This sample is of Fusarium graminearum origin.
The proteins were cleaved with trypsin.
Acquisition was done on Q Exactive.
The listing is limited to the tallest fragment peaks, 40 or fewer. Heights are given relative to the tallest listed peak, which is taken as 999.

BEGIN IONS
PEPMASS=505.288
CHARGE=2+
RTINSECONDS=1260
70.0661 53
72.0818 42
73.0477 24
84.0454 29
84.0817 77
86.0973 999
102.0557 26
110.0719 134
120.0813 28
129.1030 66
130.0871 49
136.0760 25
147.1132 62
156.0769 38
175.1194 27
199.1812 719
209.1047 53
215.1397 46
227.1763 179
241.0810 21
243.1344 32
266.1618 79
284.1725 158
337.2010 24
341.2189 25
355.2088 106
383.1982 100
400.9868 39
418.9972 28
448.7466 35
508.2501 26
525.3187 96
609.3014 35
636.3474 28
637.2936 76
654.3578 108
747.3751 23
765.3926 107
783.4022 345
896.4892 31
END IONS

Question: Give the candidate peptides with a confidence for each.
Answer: LIEEGIAHK (99%)

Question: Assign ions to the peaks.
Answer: 84.0454 is imm. E-H2O, 84.0817 is imm. K-NH3, 86.0973 is imm. L/I, 102.0557 is imm. E, 110.0719 is imm. H, 129.1030 is y1-H2O, 130.0871 is y1-NH3, 147.1132 is y1, 199.1812 is a2, 209.1047 is internal AH, 215.1397 is internal IE-CO, 227.1763 is b2, 243.1344 is internal IE, 266.1618 is y2-H2O, 284.1725 is y2, 337.2010 is y3-H2O, 355.2088 is y3, 383.1982 is y7-H2O²⁺, 448.7466 is y8²⁺, 525.3187 is y5, 636.3474 is y6-H2O, 654.3578 is y6, 765.3926 is y7-H2O, 783.4022 is y7, 896.4892 is y8

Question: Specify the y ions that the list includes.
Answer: y1, y2, y3, y5, y6, y7 and y8.

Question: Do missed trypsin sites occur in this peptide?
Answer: None.